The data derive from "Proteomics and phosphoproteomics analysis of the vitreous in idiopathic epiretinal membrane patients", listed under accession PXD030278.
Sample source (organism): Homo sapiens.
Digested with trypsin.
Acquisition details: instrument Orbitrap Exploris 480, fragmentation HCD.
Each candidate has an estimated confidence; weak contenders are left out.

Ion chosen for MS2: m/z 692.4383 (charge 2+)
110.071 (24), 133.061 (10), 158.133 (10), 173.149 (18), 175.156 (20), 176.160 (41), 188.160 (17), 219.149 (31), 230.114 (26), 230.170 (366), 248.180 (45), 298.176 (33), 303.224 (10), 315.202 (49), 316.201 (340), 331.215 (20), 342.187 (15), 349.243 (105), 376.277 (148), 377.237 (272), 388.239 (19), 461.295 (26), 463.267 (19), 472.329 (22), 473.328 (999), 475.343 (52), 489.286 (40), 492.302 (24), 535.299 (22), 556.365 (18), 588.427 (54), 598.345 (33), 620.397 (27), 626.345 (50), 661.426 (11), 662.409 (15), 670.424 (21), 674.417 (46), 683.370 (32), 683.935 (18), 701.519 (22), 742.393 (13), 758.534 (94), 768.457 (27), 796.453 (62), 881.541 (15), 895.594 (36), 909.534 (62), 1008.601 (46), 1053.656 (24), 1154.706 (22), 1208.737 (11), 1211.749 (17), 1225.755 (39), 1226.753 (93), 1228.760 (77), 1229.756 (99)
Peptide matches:
1) (+229.16)-TGTHGLLVK(+229.16) (99%)
Mods: a TMT 6/10/11-plex tag on the N-terminus and a TMT 6/10/11-plex tag on K9; Elemental formula: C57[13C]8H112N14[15N]2O16; Theoretical neutral mass: 1382.8651 Da; Precursor error: -2.2 ppm; Bonds covered: 8 of 8; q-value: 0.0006; Organism: Homo sapiens; Observed mass: 1382.862 Da; Order taken from the database: none
Labelled peaks: [(230.170, "whole tag"), (376.277, "y1"), (758.534, "y5"), (796.453, "b6"), (909.534, "b7"), (588.427, "y3"), (475.343, "y2"), (626.345, "b4"), (1008.601, "b8"), (489.286, "b3"), (895.594, "y6"), (683.370, "b5"), (768.457, "a6"), (461.295, "a3"), (110.071, "imm(H)"), (1053.656, "y8"), (331.215, "b1"), (388.239, "b2"), (881.541, "a7"), (342.187, "b5 2+"), (303.224, "a1")]